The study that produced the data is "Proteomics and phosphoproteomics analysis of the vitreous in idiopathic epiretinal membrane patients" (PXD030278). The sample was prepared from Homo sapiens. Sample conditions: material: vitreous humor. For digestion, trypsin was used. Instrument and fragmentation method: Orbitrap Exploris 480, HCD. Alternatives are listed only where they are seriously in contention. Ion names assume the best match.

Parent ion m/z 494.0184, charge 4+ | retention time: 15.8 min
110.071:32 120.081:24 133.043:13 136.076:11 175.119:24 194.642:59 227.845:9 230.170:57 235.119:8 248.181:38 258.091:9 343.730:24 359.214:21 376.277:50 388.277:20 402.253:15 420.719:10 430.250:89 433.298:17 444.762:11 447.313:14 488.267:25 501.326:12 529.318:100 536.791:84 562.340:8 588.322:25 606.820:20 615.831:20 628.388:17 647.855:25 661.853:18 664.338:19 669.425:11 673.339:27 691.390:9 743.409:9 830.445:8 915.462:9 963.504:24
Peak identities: {"y1": 175.119, "y4^2": 343.730, "y6^2": 488.267, "y7^2": 536.791, "y9^2": 615.831, "y10^2": 673.339, "b1": 359.214, "b2": 430.250, "b3": 529.318, "b4": 628.388, "b5": 743.409, "y4-NH3": 669.425, "y9-H2O^2": 606.820, "y10-H2O^2": 664.338, "a2": 402.253, "a3": 501.326, "int. PC[Carbamidomethyl]": 258.091, "imm(C(cam))": 133.043, "intact tag": 230.170}
Putative IDs:
1) [TMT6plex]-EAVVDGTPC[Carbamidomethyl]EPGK[TMT6plex]R (very strong)
Calculated mass: 1972.0454 Da | Error: -0.4 ppm | Share of listed intensity explained: 58% | Bonds covered: 9 of 13 | Protein match: Papilin (PAPLN, O95428) | Residues: 133-146 | Organism: Homo sapiens | Residues whose order the peaks leave open: G6-T7, C9-E10, P11-K13